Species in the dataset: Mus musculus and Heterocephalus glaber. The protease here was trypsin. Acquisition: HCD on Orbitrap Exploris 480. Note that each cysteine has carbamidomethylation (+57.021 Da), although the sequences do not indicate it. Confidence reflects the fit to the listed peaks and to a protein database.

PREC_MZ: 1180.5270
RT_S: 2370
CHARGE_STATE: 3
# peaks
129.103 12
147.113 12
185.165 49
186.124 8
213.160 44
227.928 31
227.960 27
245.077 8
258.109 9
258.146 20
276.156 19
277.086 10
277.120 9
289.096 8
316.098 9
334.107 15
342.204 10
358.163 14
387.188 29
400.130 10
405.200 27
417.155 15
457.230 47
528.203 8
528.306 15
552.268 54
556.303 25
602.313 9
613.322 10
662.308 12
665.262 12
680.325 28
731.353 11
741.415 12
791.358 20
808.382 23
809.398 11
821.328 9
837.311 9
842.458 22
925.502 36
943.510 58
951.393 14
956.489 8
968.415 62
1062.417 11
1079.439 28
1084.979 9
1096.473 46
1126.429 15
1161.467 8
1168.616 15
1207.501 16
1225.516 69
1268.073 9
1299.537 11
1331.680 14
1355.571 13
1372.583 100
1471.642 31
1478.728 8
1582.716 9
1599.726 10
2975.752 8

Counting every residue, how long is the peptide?
Length: 29 residues.

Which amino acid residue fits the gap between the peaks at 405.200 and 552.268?
The residue matching the gap of 147.068 is phenylalanine (F), residue mass 147.068.

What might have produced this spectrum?
VLEDVGKTTPQYM[Oxidation]EGM[Oxidation]EQVFEQCQQFEEK [99%]

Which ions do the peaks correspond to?
  129.103 y1-18
  147.113 y1
  185.165 a2
  186.124 internal-GK
  213.160 b2
  245.077 internal-ED
  258.109 internal-EQ
  258.146 y2-18
  276.156 y2
  277.086 internal-M[Oxidation]E
  277.120 internal-FE
  289.096 internal-QC
  316.098 internal-M[Oxidation]EG-18
  334.107 internal-M[Oxidation]EG
  342.204 b3
  358.163 internal-LED
  387.188 y3-18
  405.200 y3
  417.155 internal-QCQ
  457.230 b4
  528.306 a5
  552.268 y4
  556.303 b5
  613.322 b6
  662.308 y5-18
  665.262 internal-PQYM[Oxidation]E
  680.325 y5
  731.353 b13-17^2+
  741.415 b7
  791.358 y6-17
  808.382 y6
  842.458 b8
  925.502 b9-18
  943.510 b9
  951.393 y7-17
  968.415 y7
  1079.439 y8-17
  1096.473 y8
  1168.616 b11
  1207.501 y9-18
  1225.516 y9
  1331.680 b12
  1355.571 y10-17
  1372.583 y10
  1471.642 y11
  1478.728 b13
  1599.726 y12

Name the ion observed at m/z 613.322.
m/z: 613.322 | Ion: b6 | Description: the first 6 residues (VLEDVG), charge 1+